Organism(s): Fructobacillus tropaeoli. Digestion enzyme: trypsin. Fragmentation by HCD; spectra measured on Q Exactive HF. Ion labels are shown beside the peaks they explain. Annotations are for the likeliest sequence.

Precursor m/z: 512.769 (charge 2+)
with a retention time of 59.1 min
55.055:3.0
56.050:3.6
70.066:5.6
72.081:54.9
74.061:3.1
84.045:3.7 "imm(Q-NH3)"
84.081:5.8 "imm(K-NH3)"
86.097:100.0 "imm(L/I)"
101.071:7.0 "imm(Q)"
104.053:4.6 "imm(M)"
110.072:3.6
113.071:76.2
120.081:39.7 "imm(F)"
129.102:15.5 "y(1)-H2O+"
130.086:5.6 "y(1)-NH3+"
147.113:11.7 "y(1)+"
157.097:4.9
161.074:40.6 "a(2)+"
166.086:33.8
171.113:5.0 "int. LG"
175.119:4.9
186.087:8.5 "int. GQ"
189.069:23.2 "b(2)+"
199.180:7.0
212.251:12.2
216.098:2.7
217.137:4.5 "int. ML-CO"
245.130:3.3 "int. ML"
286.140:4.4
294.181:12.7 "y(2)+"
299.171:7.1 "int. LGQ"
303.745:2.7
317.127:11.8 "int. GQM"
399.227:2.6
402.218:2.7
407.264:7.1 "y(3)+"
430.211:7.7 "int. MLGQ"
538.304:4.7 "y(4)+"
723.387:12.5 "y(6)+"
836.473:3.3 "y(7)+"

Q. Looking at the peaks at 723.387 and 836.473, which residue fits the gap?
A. Gap 113.086: leucine or isoleucine (L/I), residue mass 113.084.

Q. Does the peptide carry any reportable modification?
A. No.

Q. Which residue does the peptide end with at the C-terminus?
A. K, that is, lysine.

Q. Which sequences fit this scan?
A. GMLGQMLFK
Conf.: 99%

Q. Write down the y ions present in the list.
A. y1, y2, y3, y4, y6 and y7.

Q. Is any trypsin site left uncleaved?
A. No missed sites.